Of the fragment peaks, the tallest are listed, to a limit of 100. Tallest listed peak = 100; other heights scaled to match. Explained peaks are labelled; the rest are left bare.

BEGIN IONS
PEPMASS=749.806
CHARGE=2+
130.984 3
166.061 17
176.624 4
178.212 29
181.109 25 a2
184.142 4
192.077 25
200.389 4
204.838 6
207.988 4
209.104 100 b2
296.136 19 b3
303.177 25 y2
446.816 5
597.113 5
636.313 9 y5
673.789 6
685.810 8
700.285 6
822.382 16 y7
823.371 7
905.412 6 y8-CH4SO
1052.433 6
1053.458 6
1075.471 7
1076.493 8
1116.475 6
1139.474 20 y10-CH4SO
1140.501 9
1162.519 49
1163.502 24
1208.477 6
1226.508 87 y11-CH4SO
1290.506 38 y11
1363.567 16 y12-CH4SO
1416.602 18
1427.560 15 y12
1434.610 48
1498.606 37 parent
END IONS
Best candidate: AHSSM(+15.99)M(+15.99)GEGFEQR - confident
Chemical formula: C59H91N19O23S2
Bonds covered: 6 of 12
Observed mass: 1497.597 Da

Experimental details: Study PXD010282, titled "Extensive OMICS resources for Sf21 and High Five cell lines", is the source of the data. The study's record names Spodoptera frugiperda and Trichoplusia ni. Enzyme used for proteolysis: trypsin. Fragment m/z values are singly charged equivalents where a charge could be assigned, and as recorded otherwise.